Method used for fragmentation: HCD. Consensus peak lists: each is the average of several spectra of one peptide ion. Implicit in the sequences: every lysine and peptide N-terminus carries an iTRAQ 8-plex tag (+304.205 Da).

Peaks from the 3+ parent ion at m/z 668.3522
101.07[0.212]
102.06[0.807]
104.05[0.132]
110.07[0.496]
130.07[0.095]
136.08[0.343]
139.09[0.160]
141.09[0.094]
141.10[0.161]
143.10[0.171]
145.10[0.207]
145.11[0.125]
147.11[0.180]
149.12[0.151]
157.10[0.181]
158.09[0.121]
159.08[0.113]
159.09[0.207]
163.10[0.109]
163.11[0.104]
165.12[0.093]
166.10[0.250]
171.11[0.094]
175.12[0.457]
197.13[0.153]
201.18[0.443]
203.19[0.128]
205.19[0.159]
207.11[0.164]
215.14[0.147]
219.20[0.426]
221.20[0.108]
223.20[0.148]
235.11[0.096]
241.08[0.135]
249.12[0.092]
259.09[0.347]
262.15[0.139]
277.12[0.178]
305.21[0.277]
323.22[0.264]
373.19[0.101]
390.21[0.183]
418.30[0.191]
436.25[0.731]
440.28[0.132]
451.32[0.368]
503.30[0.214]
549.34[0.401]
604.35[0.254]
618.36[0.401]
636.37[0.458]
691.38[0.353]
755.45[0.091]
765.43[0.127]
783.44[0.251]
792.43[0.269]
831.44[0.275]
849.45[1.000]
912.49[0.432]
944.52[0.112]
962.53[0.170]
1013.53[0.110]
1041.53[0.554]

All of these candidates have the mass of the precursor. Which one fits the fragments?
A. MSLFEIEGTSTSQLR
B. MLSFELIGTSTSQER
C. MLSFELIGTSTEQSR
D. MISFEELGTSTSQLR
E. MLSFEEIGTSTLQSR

Candidate E: MLSFEEIGTSTLQSR. Match counts for b and y ions: 10 for A, 6 for B, 8 for C, 13 for D and 15 for E.

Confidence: 0.99
Explained peaks: 849.45: y(8), 102.06: immonium E, 436.25: b(1), 1041.53: b(6), 636.37: b(3), 175.12: y(1), 912.49: b(5), 618.36: b(3)-H2O, 549.34: b(2), 691.38: y(6), 259.09: int. EE, 305.21: cleaved tag, 831.44: y(8)-H2O, 792.43: y(7), 604.35: y(5), 783.44: b(4), 503.30: y(4), 101.07: immonium Q, 390.21: y(3), 277.12: int. FE, 962.53: y(9), 207.11: int. SF-CO, 197.13: int. TL-H2O, 215.14: int. TL, 262.15: y(2), 241.08: int. EE-H2O, 104.05: immonium M, 765.43: b(4)-H2O, 158.09: y(1)-NH3, 159.08: int. GT, 944.52: y(9)-H2O, 1013.53: a(6), 373.19: y(3)-NH3, 235.11: int. SF, 171.11: int. IG, 249.12: int. FE-CO, 755.45: a(4)